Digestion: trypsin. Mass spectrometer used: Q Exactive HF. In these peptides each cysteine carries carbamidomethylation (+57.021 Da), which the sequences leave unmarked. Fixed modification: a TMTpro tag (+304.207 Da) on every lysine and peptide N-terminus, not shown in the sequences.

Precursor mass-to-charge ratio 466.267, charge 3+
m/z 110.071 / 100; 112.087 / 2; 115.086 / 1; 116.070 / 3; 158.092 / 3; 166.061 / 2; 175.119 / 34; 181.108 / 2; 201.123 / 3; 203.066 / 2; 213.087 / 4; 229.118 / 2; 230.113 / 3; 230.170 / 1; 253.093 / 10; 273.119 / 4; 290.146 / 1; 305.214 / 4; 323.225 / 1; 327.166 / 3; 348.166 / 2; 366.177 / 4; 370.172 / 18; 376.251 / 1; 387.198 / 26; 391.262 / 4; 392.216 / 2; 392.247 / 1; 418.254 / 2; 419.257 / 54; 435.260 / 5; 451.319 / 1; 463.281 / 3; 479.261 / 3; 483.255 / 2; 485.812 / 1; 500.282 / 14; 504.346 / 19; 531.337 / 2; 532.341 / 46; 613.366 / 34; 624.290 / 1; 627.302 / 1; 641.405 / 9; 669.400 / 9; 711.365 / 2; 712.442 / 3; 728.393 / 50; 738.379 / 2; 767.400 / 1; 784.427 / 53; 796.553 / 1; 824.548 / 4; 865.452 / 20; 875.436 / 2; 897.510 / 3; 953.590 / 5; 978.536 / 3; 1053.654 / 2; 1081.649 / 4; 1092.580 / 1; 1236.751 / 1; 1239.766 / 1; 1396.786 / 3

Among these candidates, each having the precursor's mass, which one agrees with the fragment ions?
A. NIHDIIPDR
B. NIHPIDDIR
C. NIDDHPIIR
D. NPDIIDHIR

Final answer: A, NIHDIIPDR.

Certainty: very high, 99%
Fragment annotation: imm H = 110.071; imm R-NH3 = 112.087; y1-NH3+ = 158.092; y1+ = 175.119; int. DI-CO = 201.123; int. PD = 213.087; int. DI = 229.118; int. HD = 253.093; y2-NH3+ = 273.119; y2+ = 290.146; intact tag = 305.214; int. IHD = 366.177; y3-NH3+ = 370.172; y3+ = 387.198; a1+ = 391.262; b1+ = 419.257; int. IHDI = 479.261; y4-NH3+ = 483.255; y4+ = 500.282; a2+ = 504.346; b2+ = 532.341; y5+ = 613.366; a3+ = 641.405; b3+ = 669.400; y6-NH3+ = 711.365; y6+ = 728.393; b4-NH3+ = 767.400; b4+ = 784.427; y7+ = 865.452; b5+ = 897.510; y8+ = 978.536; prec+ = 1396.786